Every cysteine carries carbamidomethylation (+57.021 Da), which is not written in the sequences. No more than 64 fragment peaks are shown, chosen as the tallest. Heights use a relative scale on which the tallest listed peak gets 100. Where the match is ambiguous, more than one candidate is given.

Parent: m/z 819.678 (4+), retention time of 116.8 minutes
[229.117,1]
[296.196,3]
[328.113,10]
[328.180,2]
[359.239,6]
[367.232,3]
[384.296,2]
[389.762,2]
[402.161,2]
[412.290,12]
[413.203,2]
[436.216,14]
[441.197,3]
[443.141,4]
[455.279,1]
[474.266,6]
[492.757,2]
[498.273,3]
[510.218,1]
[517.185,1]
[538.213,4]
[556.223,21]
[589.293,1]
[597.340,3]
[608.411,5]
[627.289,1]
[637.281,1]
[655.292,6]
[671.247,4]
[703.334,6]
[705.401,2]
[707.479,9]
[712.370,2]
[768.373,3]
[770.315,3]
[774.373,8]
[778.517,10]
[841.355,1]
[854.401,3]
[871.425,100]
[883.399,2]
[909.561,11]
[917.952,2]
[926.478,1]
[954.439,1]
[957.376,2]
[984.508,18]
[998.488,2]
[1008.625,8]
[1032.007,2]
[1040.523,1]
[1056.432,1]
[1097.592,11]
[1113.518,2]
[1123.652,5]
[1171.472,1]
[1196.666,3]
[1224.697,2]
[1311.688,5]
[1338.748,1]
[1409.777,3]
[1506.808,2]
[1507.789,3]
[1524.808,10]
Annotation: y3 +AIR at 359.24 | y4 +D at 474.27 | y5 +D at 589.29 | y6 +N at 703.33 | y7 +A at 774.37 | y8 +P at 871.43 | y8++ at 436.22 | y9 +I at 984.51 | y9++ at 492.76 | y10 +I at 1097.59 | y11 +V at 1196.67 | y12 +D at 1311.69 | b4 at 412.29 | b6 +PV at 608.41 | b7 +V at 707.48 | b8 +A at 778.52 | b8++ at 389.76 | b9 +M at 909.56 | b9++ at 455.28 | b10 +V at 1008.63 | b11 +D at 1123.65 | b12 +T at 1224.70 | b13 +N at 1338.75 | b14 +A at 1409.78 | b15 +D at 1524.81 | b20++ at 1040.52 | y8-NH3 at 854.40 | b6-NH3++ at 296.20 | b15-H2O at 1506.81 | b15-NH3 at 1507.79 | b18-NH3++ at 917.95 | b20-NH3++ at 1032.01 | a4 at 384.30 | int. DI at 229.12 | int. DPD at 328.11 | int. GIPV at 367.23 | int. DTNA at 402.16 | int. PDDI at 441.20 | int. DPDD at 443.14 | int. PVVAM at 498.27 | int. PDDID at 556.22 | int. PVVAMV at 597.34 | int. PDDIDV at 655.29
Candidate: KLGIPVVAMVDTNADPDDIDVIIPANDDAIR
Est. probability: 99%
Mods: none | Cleavages seen: 21 of 30 | From protein: Small ribosomal subunit protein uS2 (rpsB, Q8DS11) | Measured neutral mass: 3274.683 Da | Order taken from the database: K1-I4, P5-V6, P16-I19, A29-R31

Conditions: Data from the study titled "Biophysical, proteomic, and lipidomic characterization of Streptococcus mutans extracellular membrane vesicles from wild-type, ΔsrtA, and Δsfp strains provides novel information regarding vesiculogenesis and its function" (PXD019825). Species of origin: Streptococcus mutans serotype C. Experimental condition: material: cytoplasmic membrane; medium: Terleckyj defined medium; genotype: srtA deletion. Digestion protease: trypsin. The experiment used Q Exactive HF as its mass spectrometer.